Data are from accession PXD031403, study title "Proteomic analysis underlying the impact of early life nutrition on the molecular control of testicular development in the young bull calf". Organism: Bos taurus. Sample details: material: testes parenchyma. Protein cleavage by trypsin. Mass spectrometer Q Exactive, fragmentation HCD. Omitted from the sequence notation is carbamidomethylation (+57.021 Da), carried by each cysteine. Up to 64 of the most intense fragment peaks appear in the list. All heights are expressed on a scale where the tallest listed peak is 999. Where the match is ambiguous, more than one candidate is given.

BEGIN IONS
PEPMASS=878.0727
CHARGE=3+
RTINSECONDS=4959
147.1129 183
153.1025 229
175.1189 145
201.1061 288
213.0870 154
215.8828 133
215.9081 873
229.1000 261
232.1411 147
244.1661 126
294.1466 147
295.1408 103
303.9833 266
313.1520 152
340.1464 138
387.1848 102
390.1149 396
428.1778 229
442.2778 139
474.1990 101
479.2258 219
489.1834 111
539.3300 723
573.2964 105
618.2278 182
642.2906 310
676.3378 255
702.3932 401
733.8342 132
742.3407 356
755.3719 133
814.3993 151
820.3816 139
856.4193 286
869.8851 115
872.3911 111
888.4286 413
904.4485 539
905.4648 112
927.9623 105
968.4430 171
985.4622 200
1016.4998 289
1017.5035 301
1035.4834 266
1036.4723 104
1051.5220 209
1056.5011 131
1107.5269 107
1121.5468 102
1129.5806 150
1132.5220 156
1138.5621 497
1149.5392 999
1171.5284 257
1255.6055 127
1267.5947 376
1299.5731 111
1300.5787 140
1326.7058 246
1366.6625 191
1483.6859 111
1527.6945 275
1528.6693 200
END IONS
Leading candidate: GSIRDFPDFNPSQDAETLYNAM[Oxidation]K
Probability: 99%
Error: +2.0 ppm
Matched intensity: 38%
Bonds covered: 14 of 22
From protein: Annexin A6 (ANXA6, P79134)
Location: 12-34
Protein's organism: Bos taurus
Order not fixed by the main ion series: G1-F6, P7-D8, P11-S12, N20-A21
Explained peaks: 147.1129 = y1 | 294.1466 = y2 | 295.1408 = int. PSQ-H2O | 313.1520 = int. PSQ | 428.1778 = int. PSQD | 474.1990 = int. PDFN | 479.2258 = y4 | 642.2906 = y5 | 676.3378 = b6 | 733.8342 = y13-NH3 2+ | 742.3407 = y13 2+ | 755.3719 = y6 | 856.4193 = y7 | 872.3911 = precursor-NH3 3+ | 888.4286 = b8 | 968.4430 = y8-NH3 | 985.4622 = y8 | 1035.4834 = b9 | 1056.5011 = y9 | 1107.5269 = y10-CH4SO | 1149.5392 = b10 | 1171.5284 = y10 | 1299.5731 = y11 | 1300.5787 = y11 M+1 | 1483.6859 = y13